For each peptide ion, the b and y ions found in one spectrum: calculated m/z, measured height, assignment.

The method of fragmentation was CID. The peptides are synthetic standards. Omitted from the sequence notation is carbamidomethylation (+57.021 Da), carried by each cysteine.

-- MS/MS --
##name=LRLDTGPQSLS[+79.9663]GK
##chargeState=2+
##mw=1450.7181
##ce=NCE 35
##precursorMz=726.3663
204.134 ... 2% <y2>
270.192 ... 7% <b2>
350.157 ... 5% <y6^2>
371.133 ... 3% <y3>
377.216 ... 1% <b7^2>
383.277 ... 9% <b3>
427.194 ... 3% <y8^2>
441.246 ... 9% <b8^2>
477.718 ... 7% <y9^2>
484.762 ... 62% <b9^2>
498.303 ... 100% <b4>
535.232 ... 3% <y10^2>
541.304 ... 18% <b10^2>
571.249 ... 19% <y5>
591.774 ... 11% <y11^2>
599.351 ... 27% <b5>
624.803 ... 7% <b11^2>
653.314 ... 13% <b12^2>
656.373 ... 21% <b6>
669.824 ... 100% <y12^2>
699.307 ... 19% <y6>
753.425 ... 2% <b7>
796.360 ... 9% <y7>
853.382 ... 20% <y8>
881.484 ... 22% <b8>
954.429 ... 41% <y9>
968.516 ... 21% <b9>
1069.456 ... 5% <y10>
1081.600 ... 11% <b10>
1182.540 ... 6% <y11>
1248.598 ... 7% <b11>
1305.620 ... 7% <b12>

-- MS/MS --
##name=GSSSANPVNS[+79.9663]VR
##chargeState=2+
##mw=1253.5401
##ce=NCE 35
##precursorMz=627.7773
274.187 ... 6% <y2>
319.125 ... 5% <b4>
376.179 ... 3% <y6^2>
390.162 ... 8% <b5>
433.200 ... 10% <y7^2>
441.186 ... 17% <y3>
468.719 ... 14% <y8^2>
504.205 ... 19% <b6>
512.235 ... 18% <y9^2>
555.229 ... 24% <y4>
599.267 ... 11% <y11^2>
601.258 ... 6% <b7>
654.297 ... 7% <y5>
700.326 ... 5% <b8>
751.350 ... 100% <y6>
814.369 ... 6% <b9>
865.393 ... 38% <y7>
936.430 ... 8% <y8>
1023.462 ... 3% <y9>
1080.436 ... 5% <b11>

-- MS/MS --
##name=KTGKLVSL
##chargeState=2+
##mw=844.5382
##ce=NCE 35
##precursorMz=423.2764
132.102 ... 1% <y1>
219.134 ... 10% <y2>
230.150 ... 1% <b2>
357.729 ... 5% <b7^2>
415.266 ... 100% <b4>
528.350 ... 2% <b5>
559.381 ... 3% <y5>
616.403 ... 9% <y6>
627.419 ... 9% <b6>
717.451 ... 33% <y7>